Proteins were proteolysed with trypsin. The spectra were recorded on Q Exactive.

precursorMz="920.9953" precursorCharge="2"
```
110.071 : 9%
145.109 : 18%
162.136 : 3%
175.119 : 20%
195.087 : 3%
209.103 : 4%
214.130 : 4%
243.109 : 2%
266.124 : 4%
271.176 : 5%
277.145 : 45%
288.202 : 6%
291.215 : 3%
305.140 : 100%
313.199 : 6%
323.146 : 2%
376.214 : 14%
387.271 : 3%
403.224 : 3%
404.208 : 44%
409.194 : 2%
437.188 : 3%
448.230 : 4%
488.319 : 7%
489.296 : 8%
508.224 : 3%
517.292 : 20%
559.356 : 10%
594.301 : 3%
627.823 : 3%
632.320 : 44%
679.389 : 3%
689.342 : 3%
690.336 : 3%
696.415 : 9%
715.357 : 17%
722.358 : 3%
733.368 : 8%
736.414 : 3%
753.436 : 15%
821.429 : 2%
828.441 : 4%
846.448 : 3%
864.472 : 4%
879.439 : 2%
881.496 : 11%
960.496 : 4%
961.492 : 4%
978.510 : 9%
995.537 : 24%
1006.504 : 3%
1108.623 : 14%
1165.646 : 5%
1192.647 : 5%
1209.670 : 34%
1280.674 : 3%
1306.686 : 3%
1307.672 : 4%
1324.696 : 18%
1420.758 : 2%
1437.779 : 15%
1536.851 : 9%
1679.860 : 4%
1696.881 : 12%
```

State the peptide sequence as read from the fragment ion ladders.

With a charge of 2+, the precursor at m/z 920.9953 amounts to 1839.976 Da as a neutral molecule.

y-ion series, C-terminus onward, starting at 19.018 (water plus a proton):
y1 175.119: +156.101 = R
y2 288.202: +113.083 = L/I
y3 387.271: +99.069 = V
y4 488.319: +101.048 = T
y5 559.356: +71.037 = A
y6 696.415: +137.059 = H
y7 753.436: +57.021 = G
y8 881.496: +128.060 = Q
y9 995.537: +114.041 = N
y10 1108.623: +113.086 = L/I
y11 1209.670: +101.047 = T
y12 1324.696: +115.026 = D
y13 1437.779: +113.083 = L/I
y14 1536.851: +99.072 = V
The gap from the last y ion to the whole peptide (MH+) is 304.13, which corresponds to C(+57.02) with the terminal +144.10

For the b series, read from the N-terminus and start from a proton (1.007):
b1 305.140: +304.133 = C(+57.02) with the terminal +144.10
b2 404.208: +99.068 = V
b3 517.292: +113.084 = L/I
b4 632.320: +115.028 = D
b5 733.368: +101.048 = T
b6 846.448: +113.080 = L/I
b7 960.496: +114.048 = N

The matching sequence is [iTRAQ4plex]-C[Carbamidomethyl]VLDTINQGHATVIR, which has a calculated mass of 1839.975 Da. The ladders do not distinguish L from I.

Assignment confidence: 99%
Assignments:
175.119 y1
288.202 y2
387.271 y3
488.319 y4
559.356 y5
696.415 y6
753.436 y7
881.496 y8
995.537 y9
1108.623 y10
1209.670 y11
1324.696 y12
1437.779 y13
1536.851 y14
305.140 b1
404.208 b2
517.292 b3
632.320 b4
733.368 b5
846.448 b6
960.496 b7
271.176 y2-NH3
679.389 y6-NH3
736.414 y7-NH3
864.472 y8-NH3
978.510 y9-NH3
1192.647 y11-NH3
1306.686 y12-H2O
1307.672 y12-NH3
1420.758 y13-NH3
715.357 b5-H2O
828.441 b6-H2O
277.145 a1
376.214 a2
489.296 a3
195.087 internal GH
209.103 internal HA
243.109 internal NQ
266.124 internal GHA
323.146 internal QGH
437.188 internal NQGH
110.071 imm(H)
145.109 cleaved tag
961.492 b7 isotope